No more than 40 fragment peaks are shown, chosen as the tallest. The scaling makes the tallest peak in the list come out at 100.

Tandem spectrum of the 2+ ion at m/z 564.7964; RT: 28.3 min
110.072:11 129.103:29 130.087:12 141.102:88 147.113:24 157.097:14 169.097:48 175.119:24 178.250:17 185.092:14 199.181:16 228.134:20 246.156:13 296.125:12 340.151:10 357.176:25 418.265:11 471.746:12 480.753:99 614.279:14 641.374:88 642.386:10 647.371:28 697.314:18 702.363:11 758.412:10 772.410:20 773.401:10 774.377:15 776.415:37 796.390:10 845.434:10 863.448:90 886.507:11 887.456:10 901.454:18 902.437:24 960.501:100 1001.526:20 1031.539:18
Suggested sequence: LNEMPVAAQR
ID confidence: fairly high
Other candidates: none
PTMs: none | Calculated monoisotopic mass: 1127.5757 Da | Error: +2.2 ppm | Explained intensity: 19% | Cleavages seen: 4 of 9
Fragment ions:
- y1, 175.12
- b2, 228.13
- b3-NH3, 340.15
- b3, 357.18
- y6, 641.37
- y7, 772.41
- y8, 901.45

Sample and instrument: Organism(s): Moorella thermoacetica ATCC 39073. Conditions of this sample: strain: ATCC 39073. Digestion of the proteins employed trypsin. Measured on Orbitrap Fusion Lumos (HCD).